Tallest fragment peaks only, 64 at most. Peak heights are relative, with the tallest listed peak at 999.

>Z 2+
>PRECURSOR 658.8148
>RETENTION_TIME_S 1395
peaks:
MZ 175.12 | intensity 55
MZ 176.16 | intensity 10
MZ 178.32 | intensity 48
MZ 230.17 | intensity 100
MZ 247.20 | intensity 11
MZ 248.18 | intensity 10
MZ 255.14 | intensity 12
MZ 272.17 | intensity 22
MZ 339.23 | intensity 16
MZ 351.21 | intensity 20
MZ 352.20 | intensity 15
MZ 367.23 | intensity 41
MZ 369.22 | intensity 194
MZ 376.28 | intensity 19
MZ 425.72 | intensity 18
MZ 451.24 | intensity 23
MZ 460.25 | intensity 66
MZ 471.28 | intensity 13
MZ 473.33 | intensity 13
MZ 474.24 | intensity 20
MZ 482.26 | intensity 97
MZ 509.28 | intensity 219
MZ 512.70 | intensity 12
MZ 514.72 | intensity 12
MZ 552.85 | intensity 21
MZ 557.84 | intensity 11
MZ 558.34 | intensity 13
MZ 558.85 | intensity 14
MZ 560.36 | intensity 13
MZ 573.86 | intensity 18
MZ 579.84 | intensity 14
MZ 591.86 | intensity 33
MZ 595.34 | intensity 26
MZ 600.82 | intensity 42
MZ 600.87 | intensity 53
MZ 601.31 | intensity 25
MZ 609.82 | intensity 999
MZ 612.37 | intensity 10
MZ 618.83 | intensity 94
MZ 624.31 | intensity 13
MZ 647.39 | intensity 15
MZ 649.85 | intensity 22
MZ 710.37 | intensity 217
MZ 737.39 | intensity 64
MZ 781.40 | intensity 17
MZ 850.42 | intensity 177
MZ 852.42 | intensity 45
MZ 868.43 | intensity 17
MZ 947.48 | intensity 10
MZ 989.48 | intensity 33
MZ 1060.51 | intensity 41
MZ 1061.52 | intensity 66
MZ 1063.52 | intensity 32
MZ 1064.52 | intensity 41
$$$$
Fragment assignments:
175.12 → y1
272.17 → y2
369.22 → y3
367.23 → b1
482.26 → b2
595.34 → b3
710.37 → b4
781.40 → b5
255.14 → y2-NH3
351.21 → y3-H2O
352.20 → y3-NH3
509.28 → y5-H3PO4
624.31 → y6-H3PO4
737.39 → y7-H3PO4
852.42 → y8-H3PO4
850.42 → b6-H3PO4
425.72 → b6-H3PO4^2+
947.48 → b7-H3PO4
474.24 → b7-H3PO4^2+
339.23 → a1
609.82 → parent-H3PO4^2+
230.17 → tag ion
Possible identities: {"[TMT6plex]-HDLDAS[Phospho]PPR": "high"}
Elemental formula: C50[13C]4H87N15[15N]O20P
Calculated monoisotopic mass: 1315.6125 Da
Intensity explained: 73%
Bonds covered: 8 of 8
Protein: BUD13 homolog (Bud13, Q8R149)
Species: Mus musculus
Precursor neutral mass: 1315.615 Da
Order not fixed by the main ion series: none

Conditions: The sample was obtained from Mus musculus. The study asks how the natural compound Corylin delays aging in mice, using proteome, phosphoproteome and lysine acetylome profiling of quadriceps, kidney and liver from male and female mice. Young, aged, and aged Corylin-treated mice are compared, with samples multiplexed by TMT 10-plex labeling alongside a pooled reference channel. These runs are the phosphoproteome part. Recorded for this sample: strain: C57BL/6J; material: quadriceps muscle; extract: TiO2 phosphopeptide enrichment (acetyl-lysine flow-through); sex: male; mixed groups: young, aged, aged + Corylin, pooled reference. Digestion enzyme: trypsin. Tandem mass spectra were obtained on Orbitrap Fusion Lumos.